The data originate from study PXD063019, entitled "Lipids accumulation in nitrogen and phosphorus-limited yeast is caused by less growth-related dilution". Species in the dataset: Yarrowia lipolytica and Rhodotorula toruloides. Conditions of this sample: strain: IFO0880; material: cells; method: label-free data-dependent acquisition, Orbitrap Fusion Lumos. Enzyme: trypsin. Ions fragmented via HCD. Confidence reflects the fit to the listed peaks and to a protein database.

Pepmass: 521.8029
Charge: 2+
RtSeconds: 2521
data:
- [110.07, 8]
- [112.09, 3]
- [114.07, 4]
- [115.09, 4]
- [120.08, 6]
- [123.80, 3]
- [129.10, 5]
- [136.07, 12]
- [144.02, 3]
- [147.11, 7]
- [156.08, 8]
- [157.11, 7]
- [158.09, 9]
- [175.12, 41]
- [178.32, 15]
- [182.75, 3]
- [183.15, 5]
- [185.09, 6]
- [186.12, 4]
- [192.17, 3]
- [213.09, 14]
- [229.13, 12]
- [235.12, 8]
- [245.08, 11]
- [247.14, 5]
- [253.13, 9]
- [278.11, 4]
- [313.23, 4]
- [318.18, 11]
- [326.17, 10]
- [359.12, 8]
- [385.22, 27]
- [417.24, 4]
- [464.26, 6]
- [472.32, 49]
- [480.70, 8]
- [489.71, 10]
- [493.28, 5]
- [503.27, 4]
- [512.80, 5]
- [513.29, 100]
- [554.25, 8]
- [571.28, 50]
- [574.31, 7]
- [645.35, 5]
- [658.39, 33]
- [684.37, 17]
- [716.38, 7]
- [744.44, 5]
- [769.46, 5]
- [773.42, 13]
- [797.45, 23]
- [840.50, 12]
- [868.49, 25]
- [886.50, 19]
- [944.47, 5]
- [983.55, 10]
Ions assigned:
175.12	y(1)+ +R
472.32	y(4)+ +LIA
658.39	y(6)+ +AD
773.42	y(7)+ +D
886.50	y(8)+ +L
385.22	b(3)+ +RLD
571.28	b(5)+ +AD
684.37	b(6)+ +L
797.45	b(7)+ +I
868.49	b(8)+ +A
157.11	y(1)-H2O+
158.09	y(1)-NH3+
229.13	y(2)-NH3+
554.25	b(5)-NH3+
769.46	a(7)+
840.50	a(8)+
512.80	precursor-H2O++
513.29	precursor-NH3++
112.09	immonium R-NH3
Putative peptide: RLDADLIAR (secure, 99%)
Molecular formula: C44H79N15O14
Monoisotopic mass: 1041.5931 Da
Matched intensity: 64%
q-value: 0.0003
Termini: one end was not made by the enzyme
Residues the ladder does not order: A4-D5